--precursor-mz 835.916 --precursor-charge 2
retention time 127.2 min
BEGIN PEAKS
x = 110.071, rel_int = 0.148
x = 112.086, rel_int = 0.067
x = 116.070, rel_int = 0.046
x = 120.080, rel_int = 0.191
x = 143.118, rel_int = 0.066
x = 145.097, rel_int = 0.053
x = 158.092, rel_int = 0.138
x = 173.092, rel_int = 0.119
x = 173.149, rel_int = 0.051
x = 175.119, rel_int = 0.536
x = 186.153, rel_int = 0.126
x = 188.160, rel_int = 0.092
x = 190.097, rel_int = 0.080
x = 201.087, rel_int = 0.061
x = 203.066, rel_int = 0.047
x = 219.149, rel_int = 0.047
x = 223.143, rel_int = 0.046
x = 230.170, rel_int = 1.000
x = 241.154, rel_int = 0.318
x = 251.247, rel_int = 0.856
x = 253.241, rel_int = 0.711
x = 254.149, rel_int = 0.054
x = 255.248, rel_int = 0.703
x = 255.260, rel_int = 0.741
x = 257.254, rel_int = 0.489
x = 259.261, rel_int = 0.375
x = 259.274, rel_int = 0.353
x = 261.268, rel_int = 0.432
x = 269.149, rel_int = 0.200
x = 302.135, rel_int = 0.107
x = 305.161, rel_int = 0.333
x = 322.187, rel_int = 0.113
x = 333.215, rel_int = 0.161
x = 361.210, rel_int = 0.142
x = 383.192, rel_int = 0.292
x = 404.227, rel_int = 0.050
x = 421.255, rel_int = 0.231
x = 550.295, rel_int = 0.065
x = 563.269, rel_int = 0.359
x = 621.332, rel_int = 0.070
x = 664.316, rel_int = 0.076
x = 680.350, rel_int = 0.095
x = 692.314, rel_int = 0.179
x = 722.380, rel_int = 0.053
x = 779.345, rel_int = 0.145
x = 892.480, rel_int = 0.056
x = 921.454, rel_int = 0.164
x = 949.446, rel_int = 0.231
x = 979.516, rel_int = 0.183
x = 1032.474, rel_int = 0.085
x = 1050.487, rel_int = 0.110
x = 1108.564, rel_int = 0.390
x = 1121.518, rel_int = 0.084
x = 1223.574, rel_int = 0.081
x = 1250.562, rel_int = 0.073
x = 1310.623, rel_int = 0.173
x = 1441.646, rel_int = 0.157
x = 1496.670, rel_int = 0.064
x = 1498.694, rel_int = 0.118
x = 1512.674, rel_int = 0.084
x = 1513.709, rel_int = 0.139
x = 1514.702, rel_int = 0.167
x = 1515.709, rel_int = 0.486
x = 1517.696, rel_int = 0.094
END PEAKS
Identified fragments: y1 +R (175.12), y2 +F (322.19), y3 +V (421.26), y4 +E (550.30), y5 +A (621.33), y6 +T (722.38), y8 +GI (892.48), y9 +S (979.52), y10 +E (1108.56), y11 +D (1223.57), y12 +S (1310.62), b1 +[TMT6plex]-M (361.21), b3 +SD (563.27), b4 +E (692.31), b5 +S (779.35), b7 +GI (949.45), b8 +T (1050.49), b9 +A (1121.52), b10 +E (1250.56), y1-NH3 (158.09), y2-NH3 (305.16), y3-NH3 (404.23), b8-H2O (1032.47), a1 (333.22), a4 (664.32), a7 (921.45), int TAE (302.14), Imm-R-NH3 (112.09), Imm-F (120.08), intact tag (230.17)
Best candidate: [TMT6plex]-MSDESGITAEVFR
Match confidence: firm
Modified residues: a TMT 6/10/11-plex tag on the N-terminus | Matched intensity: 42% | Bond coverage: 11 of 12 | Order not fixed by the main ion series: G6-I7

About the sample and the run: Source organism: Mytilus galloprovincialis. Experimental condition: material: oocytes; multiplexed conditions: seawater control, DMSO 1.5 M, ethylene glycol 1.5 M, each cryoprotectant with flash freezing or monitored slow freezing; fraction: 3. The digesting enzyme was trypsin. The spectra were recorded on LTQ Orbitrap Elite.